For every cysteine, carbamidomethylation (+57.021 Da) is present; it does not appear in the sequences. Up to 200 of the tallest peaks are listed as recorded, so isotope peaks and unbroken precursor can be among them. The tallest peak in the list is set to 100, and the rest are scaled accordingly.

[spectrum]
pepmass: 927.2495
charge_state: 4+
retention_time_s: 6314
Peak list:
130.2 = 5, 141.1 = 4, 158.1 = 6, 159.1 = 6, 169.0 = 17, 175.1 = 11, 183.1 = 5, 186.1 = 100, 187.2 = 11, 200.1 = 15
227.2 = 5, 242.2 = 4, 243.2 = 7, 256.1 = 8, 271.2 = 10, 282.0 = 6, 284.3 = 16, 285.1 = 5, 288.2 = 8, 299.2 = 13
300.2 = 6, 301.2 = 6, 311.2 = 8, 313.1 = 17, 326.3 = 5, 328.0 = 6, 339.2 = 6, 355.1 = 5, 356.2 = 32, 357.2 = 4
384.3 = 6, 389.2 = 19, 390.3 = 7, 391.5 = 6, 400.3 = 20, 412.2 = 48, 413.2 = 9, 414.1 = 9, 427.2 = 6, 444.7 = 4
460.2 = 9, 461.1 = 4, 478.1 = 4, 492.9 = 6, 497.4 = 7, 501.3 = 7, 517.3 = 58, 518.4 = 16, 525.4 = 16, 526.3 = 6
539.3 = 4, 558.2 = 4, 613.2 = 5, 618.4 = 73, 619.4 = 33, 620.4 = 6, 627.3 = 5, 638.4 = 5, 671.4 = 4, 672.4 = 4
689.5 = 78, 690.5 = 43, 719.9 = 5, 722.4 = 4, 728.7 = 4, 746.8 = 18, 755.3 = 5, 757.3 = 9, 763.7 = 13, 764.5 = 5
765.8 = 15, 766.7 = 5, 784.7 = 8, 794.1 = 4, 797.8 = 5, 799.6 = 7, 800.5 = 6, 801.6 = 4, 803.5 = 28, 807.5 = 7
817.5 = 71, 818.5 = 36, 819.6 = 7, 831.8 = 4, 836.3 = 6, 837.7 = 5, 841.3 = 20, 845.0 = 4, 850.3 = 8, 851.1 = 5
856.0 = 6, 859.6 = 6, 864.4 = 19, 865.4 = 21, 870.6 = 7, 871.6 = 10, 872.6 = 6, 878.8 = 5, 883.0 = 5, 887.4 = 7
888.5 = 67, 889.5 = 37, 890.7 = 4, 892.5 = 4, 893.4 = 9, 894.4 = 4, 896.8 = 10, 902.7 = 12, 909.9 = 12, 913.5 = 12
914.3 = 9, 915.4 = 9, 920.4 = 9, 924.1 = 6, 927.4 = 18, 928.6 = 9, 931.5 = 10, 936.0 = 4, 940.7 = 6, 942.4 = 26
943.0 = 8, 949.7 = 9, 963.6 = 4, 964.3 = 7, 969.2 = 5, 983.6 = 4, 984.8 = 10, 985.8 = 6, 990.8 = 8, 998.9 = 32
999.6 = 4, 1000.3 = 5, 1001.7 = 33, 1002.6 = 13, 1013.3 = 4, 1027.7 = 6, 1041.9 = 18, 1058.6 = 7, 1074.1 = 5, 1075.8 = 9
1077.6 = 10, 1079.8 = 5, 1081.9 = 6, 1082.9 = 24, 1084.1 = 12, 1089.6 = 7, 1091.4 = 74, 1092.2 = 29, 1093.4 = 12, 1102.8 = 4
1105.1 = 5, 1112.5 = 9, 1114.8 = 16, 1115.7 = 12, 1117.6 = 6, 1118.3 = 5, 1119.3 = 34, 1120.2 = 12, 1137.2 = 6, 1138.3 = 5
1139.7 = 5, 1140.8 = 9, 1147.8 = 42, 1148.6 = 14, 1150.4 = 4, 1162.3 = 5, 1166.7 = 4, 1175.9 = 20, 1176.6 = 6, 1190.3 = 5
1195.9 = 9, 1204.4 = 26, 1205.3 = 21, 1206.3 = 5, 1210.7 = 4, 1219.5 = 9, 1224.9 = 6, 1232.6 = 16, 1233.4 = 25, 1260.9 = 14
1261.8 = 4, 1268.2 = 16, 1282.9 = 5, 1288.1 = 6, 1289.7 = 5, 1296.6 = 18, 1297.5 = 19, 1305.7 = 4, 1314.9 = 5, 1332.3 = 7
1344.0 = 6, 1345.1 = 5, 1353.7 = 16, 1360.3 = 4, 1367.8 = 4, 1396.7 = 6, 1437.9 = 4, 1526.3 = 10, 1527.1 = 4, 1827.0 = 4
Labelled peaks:
mz,ion
175.1,y(1) +R
288.2,y(2) +I
460.2,y(4) +AT
517.3,y(5) +G
618.4,y(6) +T
689.5,y(7) +A
817.5,y(8) +Q
888.5,y(9) +A
1001.7,y(10) +L
1114.8,y(11) +L
763.7,y(14) 2+ +PWQ
909.9,y(25) 3+
186.1,b(2) +AN
299.2,b(3) +I
356.2,b(4) +G
1166.7,b(12)
892.5,b(17) 2+
1041.9,b(20) 2+ +ANI
1091.4,b(21) 2+ +V
1232.6,b(23) 2+ +PW
1296.6,b(24) 2+ +Q
1353.7,b(25) 2+ +L
902.7,b(25) 3+
983.6,y(10)-H2O
169.0,b(2)-NH3
339.2,b(4)-NH3
963.6,b(10)-NH3
271.2,a(3) or y(2)-NH3
159.1,imm(W)
357.2,b(4) 13C
518.4,y(5) 13C
619.4,y(6) 13C
690.5,y(7) 13C
818.5,y(8) 13C
889.5,y(9) 13C
1002.6,y(10) 13C
1115.7,y(11) 13C
Plausible peptides:
  ANIGPGDEIIVSTIEHHANIVPWQLLAQATGATIR, very high
Chemical formula: C165H265N47O50
Theoretical neutral mass: 3704.9638 Da
Mass error: +1.4 ppm
Bonds covered: 19 of 34
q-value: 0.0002

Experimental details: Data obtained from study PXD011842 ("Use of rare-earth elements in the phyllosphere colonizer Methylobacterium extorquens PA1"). The sample is from Methylorubrum extorquens PA1. Sample details: strain: PA1; material: bacterial cells. The sample was digested using trypsin. Fragmentation: HCD; instrument: Orbitrap Fusion. Fragments were measured at unit resolution, so match them within 0.5 m/z.